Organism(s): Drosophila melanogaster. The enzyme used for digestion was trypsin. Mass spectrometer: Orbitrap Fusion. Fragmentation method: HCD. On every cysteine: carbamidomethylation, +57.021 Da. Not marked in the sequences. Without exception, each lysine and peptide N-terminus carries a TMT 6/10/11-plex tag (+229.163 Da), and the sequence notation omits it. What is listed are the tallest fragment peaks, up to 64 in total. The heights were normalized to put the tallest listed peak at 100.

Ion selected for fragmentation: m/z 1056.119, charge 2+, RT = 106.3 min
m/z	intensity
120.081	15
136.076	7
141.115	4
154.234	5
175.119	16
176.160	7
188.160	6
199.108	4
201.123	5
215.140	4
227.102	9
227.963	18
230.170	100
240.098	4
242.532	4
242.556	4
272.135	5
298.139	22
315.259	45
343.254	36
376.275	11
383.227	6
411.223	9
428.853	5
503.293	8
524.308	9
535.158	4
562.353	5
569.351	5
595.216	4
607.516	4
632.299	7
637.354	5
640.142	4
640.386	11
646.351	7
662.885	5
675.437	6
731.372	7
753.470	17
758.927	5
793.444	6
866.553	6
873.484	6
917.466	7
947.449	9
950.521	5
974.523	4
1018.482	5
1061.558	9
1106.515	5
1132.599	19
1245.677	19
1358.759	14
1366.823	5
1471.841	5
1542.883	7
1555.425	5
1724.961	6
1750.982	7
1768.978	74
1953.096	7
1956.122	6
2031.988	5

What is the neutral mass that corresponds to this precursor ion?
Neutral mass = 2 × (m/z − 1.00728) = 2110.223 Da.

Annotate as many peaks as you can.
230.17: cleaved tag, 1768.98: y17, 315.26: a1, 343.25: b1, 298.14: int(PEA), 1132.60: y11, 1245.68: y12, 753.47: b5, 175.12: y1, 1358.76: y13, 640.39: b4, 227.10: int(PE), 524.31: int(PEALI), 411.22: int(PEAL), 1061.56: y10, 503.29: y4, 1542.88: y15, 1750.98: y17-H2O, 866.55: b6, 873.48: y8, 569.35: b3, 1366.82: b12, 272.14: y2-NH3, 1471.84: y14, 974.52: y9, 199.11: int(PE-CO), 215.14: int(TL)

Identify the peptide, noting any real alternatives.
IPEALIIASTAGIETLNR
ID confidence: confident